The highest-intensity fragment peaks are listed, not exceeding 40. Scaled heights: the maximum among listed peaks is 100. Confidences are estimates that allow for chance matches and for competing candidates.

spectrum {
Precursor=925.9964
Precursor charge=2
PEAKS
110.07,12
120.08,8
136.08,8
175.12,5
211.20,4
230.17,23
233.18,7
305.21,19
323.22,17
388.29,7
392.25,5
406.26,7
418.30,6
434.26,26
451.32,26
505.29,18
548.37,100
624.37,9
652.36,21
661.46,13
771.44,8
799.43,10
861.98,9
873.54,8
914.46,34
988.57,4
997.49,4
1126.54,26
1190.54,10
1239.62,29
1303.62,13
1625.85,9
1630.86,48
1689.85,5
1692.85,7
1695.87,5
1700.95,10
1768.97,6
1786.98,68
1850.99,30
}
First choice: (tmtpro)-EAFFDM(ox)ELPK(tmtpro), very high
Modified residues: a TMTpro tag on the N-terminus, oxidation on M6 and a TMTpro tag on K10
Formula: C73[13C]14H133N13[15N]4O24S
Calculated mass: 1849.9781 Da
Share of listed intensity explained: 62%
Cleavages seen: 8 of 9
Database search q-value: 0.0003
Protein: Inter-alpha-trypsin inhibitor heavy chain H3 (LOC103062259, A0A9F2RDP0)
Protein positions: 76-85
Measured neutral mass: 1849.978 Da
Order not fixed by the main ion series: M6-E7
Peak assignments: y1 (451.32), y2 (548.37), y3 (661.46), b1 (434.26), b2 (505.29), b3 (652.36), b4 (799.43), b5 (914.46), b7 (1190.54), b8 (1303.62), y5-CH4SO (873.54), y6-CH4SO (988.57), b6-CH4SO (997.49), b7-CH4SO (1126.54), b8-CH4SO (1239.62), a1 (406.26), a3 (624.37), a4 (771.44), prec (1850.99), F immonium (120.08), cleaved tag (305.21)

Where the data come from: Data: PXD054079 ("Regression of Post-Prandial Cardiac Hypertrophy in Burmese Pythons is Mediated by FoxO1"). Sample: Python bivittatus. The sample: material: heart ventricle tissue; mixed: pooled feeding timepoints (TMT multiplex). The peptides come from proteins digested with trypsin. Acquisition was done on Q Exactive HF-X. Fragment peaks have been charge-reduced to 1+ wherever their charge could be determined.